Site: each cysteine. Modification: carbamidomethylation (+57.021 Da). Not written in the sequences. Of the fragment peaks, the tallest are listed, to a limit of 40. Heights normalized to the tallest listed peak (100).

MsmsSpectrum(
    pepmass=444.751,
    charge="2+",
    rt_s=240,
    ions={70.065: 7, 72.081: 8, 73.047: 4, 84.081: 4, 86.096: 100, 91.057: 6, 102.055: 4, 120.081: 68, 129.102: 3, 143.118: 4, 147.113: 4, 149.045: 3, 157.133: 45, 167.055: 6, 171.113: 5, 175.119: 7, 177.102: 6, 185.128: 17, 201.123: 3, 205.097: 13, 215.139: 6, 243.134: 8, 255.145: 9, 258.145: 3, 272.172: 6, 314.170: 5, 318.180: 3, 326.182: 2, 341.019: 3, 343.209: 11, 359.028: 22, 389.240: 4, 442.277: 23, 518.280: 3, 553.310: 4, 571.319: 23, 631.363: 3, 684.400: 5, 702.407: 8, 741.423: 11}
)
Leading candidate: FGLEVAPR
Certainty: high, 99%
Mods: none
Intensity explained: 69%
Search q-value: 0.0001
Protein: Glucokinase (glk, O25731)
Taxon: Helicobacter pylori
Neutral mass: 887.487 Da
Order not fixed by the main ion series: none
Assigned peaks:
70.065 immonium P
72.081 immonium V
86.096 immonium L/I
102.055 immonium E
120.081 immonium F
143.118 GL-CO internal
171.113 GL internal
175.119 y1
177.102 a2
205.097 b2
215.139 LE-CO internal
243.134 LE internal
255.145 y2-NH3
272.172 y2
318.180 b3
326.182 y3-NH3
343.209 y3
442.277 y4
553.310 y5-H2O
571.319 y5
684.400 y6
741.423 y7

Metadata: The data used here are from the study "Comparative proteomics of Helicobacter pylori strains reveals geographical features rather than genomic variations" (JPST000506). Sample details: organism: Helicobacter pylori. The protease here was trypsin.